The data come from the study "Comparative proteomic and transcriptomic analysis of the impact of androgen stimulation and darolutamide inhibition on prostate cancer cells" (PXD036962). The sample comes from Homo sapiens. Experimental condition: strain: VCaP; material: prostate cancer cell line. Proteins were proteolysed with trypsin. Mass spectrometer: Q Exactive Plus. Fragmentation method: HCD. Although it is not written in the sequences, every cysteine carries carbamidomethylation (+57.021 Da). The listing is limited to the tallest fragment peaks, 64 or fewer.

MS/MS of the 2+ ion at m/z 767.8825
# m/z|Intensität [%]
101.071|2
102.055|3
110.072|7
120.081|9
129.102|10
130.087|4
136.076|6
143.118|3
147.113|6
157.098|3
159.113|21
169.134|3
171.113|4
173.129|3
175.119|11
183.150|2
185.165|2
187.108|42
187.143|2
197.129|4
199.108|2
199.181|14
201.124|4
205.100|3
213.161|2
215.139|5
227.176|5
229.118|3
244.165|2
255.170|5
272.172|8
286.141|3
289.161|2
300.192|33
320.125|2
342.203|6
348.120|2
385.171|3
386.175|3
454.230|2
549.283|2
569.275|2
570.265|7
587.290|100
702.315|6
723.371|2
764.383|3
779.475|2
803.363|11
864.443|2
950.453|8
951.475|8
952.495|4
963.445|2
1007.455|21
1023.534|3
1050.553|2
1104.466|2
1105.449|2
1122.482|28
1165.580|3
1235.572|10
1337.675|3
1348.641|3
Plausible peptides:
1) SVLIDGFTDPSNNR (confidence 0.99)
Formula: C65H103N19O24 | Monoisotopic mass: 1533.7423 Da | Mass error: +5.3 ppm | Bonds covered: 9 of 13 | Protein match: Mothers against decapentaplegic homolog 9 (SMAD9, O15198) | Residues: 295-308 | Organism: Homo sapiens | Neutral mass: 1533.750 Da
Peak labels: 120.081 -> imm. F, 159.113 -> a2, 175.119 -> y1, 185.165 -> internal VL-CO, 187.108 -> b2, 199.181 -> internal LI-CO, 201.124 -> internal ID-CO, 213.161 -> internal VL, 227.176 -> internal LI, 229.118 -> internal ID, 286.141 -> internal IDG, 289.161 -> y2, 300.192 -> b3, 320.125 -> internal DGF, 342.203 -> internal LID, 386.175 -> y3-NH3, 569.275 -> y5-H2O, 570.265 -> y5-NH3, 587.290 -> y5, 702.315 -> y6, 803.363 -> y7, 1007.455 -> y9, 1104.466 -> y10-H2O, 1105.449 -> y10-NH3, 1122.482 -> y10, 1235.572 -> y11, 1348.641 -> y12